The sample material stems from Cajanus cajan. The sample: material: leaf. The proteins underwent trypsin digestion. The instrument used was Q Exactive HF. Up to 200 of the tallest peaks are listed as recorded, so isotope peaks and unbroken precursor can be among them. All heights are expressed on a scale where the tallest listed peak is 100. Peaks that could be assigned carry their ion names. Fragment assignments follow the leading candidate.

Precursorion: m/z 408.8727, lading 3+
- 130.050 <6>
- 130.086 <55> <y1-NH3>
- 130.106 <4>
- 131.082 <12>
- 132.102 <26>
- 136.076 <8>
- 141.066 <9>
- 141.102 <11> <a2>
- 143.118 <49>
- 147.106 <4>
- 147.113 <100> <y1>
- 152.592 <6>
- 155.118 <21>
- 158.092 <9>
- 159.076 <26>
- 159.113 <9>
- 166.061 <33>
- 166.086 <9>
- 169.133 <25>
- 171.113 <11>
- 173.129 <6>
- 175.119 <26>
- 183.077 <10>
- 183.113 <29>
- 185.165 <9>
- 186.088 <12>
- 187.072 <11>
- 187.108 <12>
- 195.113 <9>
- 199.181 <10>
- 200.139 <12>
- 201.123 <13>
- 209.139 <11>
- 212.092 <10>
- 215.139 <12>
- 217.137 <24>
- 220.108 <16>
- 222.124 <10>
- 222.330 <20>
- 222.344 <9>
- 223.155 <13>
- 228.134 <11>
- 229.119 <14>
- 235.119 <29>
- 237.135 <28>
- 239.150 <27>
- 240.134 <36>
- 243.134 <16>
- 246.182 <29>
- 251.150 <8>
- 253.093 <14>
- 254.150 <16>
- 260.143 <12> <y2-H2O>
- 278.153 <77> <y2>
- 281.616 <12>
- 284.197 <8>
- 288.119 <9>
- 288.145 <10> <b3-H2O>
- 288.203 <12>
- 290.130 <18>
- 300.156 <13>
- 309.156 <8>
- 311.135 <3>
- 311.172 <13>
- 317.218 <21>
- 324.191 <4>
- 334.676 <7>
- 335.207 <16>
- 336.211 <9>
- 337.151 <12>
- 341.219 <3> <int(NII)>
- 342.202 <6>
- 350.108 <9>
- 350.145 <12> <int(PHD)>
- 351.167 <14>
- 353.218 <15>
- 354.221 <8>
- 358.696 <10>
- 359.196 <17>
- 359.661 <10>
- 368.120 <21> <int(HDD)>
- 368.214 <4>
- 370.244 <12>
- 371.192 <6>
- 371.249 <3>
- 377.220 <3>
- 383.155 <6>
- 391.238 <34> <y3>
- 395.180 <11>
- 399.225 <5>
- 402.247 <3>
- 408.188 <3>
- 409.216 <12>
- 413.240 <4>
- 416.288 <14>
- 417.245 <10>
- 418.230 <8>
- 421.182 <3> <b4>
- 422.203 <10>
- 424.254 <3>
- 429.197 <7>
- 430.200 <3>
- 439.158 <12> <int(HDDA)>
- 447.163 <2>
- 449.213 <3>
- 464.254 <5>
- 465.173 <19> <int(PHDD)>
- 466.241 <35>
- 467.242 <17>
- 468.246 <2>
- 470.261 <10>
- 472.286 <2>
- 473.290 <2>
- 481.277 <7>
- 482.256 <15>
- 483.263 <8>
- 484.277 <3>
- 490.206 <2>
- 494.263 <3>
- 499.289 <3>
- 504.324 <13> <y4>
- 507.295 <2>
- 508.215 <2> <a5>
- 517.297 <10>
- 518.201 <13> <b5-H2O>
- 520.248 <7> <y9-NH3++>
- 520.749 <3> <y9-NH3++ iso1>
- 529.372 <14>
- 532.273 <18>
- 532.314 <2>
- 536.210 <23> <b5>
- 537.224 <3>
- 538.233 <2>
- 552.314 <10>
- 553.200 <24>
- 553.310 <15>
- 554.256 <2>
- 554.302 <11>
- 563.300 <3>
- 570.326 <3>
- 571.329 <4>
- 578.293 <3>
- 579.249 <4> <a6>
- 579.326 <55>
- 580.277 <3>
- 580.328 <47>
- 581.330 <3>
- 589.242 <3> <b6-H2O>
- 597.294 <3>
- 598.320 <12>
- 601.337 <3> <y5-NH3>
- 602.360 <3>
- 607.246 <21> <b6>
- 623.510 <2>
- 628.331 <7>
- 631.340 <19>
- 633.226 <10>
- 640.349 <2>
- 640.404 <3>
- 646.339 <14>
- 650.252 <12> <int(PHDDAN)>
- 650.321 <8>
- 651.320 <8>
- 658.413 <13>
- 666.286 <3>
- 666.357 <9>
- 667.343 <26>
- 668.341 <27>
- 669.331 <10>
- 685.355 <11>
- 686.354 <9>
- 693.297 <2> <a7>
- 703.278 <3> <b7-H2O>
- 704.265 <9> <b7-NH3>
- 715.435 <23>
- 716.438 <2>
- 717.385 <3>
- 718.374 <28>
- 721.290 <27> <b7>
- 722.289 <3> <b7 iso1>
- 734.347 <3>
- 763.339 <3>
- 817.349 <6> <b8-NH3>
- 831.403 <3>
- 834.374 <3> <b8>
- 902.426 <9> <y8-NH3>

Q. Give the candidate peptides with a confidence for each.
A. APHDDANIIMK (very high, 99%)